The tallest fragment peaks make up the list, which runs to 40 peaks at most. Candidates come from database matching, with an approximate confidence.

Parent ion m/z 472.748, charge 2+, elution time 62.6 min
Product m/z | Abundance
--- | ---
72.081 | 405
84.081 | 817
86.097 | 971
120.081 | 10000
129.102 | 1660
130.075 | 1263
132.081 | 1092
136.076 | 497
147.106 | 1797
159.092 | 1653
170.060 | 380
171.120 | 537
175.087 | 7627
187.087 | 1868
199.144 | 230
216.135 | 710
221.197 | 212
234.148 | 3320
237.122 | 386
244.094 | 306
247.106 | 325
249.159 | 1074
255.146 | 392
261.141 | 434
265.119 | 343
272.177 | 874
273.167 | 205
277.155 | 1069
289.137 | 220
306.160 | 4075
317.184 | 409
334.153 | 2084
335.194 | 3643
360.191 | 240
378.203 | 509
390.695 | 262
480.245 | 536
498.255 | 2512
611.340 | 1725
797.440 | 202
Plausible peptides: {"FWIYTSK": "99%"}
Bond coverage: 4 of 6
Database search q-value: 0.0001
From protein: Iron-compound ABC transporter, iron compound-binding protein (SP_1032, A0A0H2UPT5)
Position in protein: 222-228
Taxon: Streptococcus pneumoniae
Neutral mass: 943.481 Da
Ion assignments: 120.081 imm(F), 306.160 a2, 335.194 y3, 234.148 y2, 498.255 y4, 334.153 b2, 611.340 y5, 129.102 y1-18, 159.092 imm(W), 249.159 IY-28 internal, 277.155 IY internal, 86.097 imm(L/I), 84.081 imm(K-17), 216.135 y2-18, 480.245 y4-18, 378.203 IYT internal, 136.076 imm(Y), 317.184 y3-18, 237.122 YT-28 internal, 265.119 YT internal, 247.106 YT-18 internal, 390.695 y6-17^2+, 360.191 IYT-18 internal

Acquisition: The sample under study is from Streptococcus pneumoniae TIGR4. The study checks for ribosomal protein bL27 and its N-terminal processing in purified 70S ribosomes of Streptococcus pneumoniae. Ribosomes from wild-type TIGR4 are compared with those from a TIGR4 mutant lacking the Prp protease, one run each. Sample conditions: strain: TIGR4; material: purified 70S ribosome; extract: in-gel trypsin digest, three gel slices. The protein sample was treated with trypsin for digestion. Spectra were acquired on Q Exactive HF.